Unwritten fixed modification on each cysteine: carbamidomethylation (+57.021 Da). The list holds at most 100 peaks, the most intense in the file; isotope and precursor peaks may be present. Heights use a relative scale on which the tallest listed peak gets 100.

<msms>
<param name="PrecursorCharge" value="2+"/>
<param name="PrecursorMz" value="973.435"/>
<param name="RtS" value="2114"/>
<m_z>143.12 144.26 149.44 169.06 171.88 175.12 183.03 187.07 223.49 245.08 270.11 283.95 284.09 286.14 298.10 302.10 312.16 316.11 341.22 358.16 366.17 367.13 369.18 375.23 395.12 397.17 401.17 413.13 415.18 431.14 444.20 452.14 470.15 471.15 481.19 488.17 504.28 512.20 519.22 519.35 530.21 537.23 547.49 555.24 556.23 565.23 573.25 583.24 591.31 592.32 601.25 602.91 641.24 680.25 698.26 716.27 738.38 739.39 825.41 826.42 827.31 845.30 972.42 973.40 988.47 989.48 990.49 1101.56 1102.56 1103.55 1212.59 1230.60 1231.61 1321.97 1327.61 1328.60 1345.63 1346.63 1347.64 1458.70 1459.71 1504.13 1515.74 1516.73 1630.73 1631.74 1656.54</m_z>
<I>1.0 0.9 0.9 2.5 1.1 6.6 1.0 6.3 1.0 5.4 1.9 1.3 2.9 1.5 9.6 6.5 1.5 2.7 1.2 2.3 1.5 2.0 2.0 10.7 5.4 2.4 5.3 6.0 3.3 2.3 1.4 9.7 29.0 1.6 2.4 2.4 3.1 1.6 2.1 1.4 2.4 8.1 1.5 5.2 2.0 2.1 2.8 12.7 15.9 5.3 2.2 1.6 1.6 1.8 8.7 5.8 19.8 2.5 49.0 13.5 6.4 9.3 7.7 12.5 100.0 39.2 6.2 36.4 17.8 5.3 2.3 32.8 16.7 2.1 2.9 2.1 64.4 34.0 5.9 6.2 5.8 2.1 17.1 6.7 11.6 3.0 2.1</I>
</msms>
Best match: EGEDGLDEIYSFSESLR
Conf.: very high
From protein: X-ray repair cross-complementing protein 5 (XRCC5, P13010)
Location: 216-232
Observed mass: 1944.855 Da
Explained peaks: 175.12 -> y1 | 375.23 -> y3 | 504.28 -> y4 | 591.31 -> y5 | 738.38 -> y6 | 825.41 -> y7 | 988.47 -> y8 | 1101.56 -> y9 | 1230.60 -> y10 | 1345.63 -> y11 | 1458.70 -> y12 | 1515.74 -> y13 | 187.07 -> b2 | 316.11 -> b3 | 431.14 -> b4 | 488.17 -> b5 | 601.25 -> b6 | 716.27 -> b7 | 1212.59 -> y10-H2O | 1327.61 -> y11-H2O | 1328.60 -> y11-NH3 | 169.06 -> b2-H2O | 298.10 -> b3-H2O | 413.13 -> b4-H2O | 470.15 -> b5-H2O | 583.24 -> b6-H2O | 698.26 -> b7-H2O | 827.31 -> b8-H2O | 573.25 -> a6 | 245.08 -> internal-ED | 284.09 -> internal-GED-H2O | 286.14 -> internal-DGL | 302.10 -> internal-GED | 358.16 -> internal-LDE | 401.17 -> internal-DGLD | 415.18 -> internal-EDGL | 471.15 -> b5-H2O 13C | 592.32 -> y5 13C | 739.39 -> y6 13C | 826.42 -> y7 13C | 989.48 -> y8 13C | 990.49 -> y8 13C2 | 1102.56 -> y9 13C | 1231.61 -> y10 13C | 1346.63 -> y11 13C | 1347.64 -> y11 13C2 | 1459.71 -> y12 13C

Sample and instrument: The sample was obtained from Homo sapiens. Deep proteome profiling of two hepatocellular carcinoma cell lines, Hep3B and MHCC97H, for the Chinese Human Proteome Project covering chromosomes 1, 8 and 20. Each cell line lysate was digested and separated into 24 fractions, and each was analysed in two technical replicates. Experimental condition: run type: fraction series; strain: Hep3B; material: cells; health: hepatocellular carcinoma; method: Q Exactive, data-dependent LC-MS/MS; fraction: fraction 24. Fragmented using HCD.